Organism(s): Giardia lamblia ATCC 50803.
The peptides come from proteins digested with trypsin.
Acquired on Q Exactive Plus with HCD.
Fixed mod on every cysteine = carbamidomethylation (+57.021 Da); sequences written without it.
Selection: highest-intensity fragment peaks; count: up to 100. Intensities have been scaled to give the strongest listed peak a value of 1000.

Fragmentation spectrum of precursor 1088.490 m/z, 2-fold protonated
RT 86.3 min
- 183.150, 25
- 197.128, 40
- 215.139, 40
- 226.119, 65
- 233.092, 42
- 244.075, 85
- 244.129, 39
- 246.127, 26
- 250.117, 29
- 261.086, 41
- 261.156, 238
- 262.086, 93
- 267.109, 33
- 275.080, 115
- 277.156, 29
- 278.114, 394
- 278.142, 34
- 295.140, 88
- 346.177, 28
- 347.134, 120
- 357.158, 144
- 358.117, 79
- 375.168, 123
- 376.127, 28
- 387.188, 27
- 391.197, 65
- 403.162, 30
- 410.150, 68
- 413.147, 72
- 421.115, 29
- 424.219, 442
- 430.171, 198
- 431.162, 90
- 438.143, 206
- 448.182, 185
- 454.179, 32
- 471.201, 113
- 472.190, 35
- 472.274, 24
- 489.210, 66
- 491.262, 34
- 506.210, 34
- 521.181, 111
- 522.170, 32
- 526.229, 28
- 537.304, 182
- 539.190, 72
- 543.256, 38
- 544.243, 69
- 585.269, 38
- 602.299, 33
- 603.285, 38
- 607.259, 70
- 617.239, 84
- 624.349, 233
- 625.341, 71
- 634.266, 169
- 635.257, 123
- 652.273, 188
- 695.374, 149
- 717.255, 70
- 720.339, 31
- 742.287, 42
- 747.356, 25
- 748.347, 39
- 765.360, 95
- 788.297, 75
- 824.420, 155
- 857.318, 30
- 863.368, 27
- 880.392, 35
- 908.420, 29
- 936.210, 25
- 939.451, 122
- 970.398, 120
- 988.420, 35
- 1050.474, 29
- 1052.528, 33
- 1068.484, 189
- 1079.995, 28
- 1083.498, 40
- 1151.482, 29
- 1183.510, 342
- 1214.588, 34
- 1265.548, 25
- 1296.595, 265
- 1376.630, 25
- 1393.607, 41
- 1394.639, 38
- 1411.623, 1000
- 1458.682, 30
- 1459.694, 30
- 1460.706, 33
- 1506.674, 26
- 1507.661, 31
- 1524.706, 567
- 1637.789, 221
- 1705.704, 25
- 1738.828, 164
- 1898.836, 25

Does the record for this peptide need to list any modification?
No.

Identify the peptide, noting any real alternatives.
YNCTLIDLDEDEASIYNK
Estimated probability: 99%

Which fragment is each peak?
197.128 [TL-H2O internal] | 215.139 [TL internal] | 244.075 [CT-H2O internal] | 244.129 [y2-NH3] | 250.117 [a2] | 261.086 [b2-NH3] | 261.156 [y2] | 262.086 [CT internal] | 275.080 [NC internal] | 277.156 [IY internal] | 278.114 [b2] | 357.158 [CTL-H2O internal] | 358.117 [NCT-H2O internal] | 375.168 [CTL internal] | 376.127 [NCT internal] | 391.197 [IYN internal] | 410.150 [a3] | 421.115 [b3-NH3] | 424.219 [y3] | 438.143 [b3] | 489.210 [NCTL internal] | 521.181 [b4-H2O] | 522.170 [b4-NH3] | 526.229 [y9-NH3(2+)] | 537.304 [y4] | 539.190 [b4] | 634.266 [b5-H2O] | 652.273 [b5] | 695.374 [y6] | 747.356 [b6-H2O] | 765.360 [b6] | 824.420 [y7] | 863.368 [b7-NH3] | 880.392 [b7] | 1050.474 [y9-H2O] | 1068.484 [y9] | 1183.510 [y10] | 1296.595 [y11] | 1393.607 [y12-H2O] | 1411.623 [y12] | 1524.706 [y13] | 1637.789 [y14] | 1738.828 [y15]

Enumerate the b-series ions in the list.
b2, b3, b4, b5, b6 and b7.

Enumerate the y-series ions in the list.
y2, y3, y4, y6, y7, y9, y10, y11, y12, y13, y14 and y15.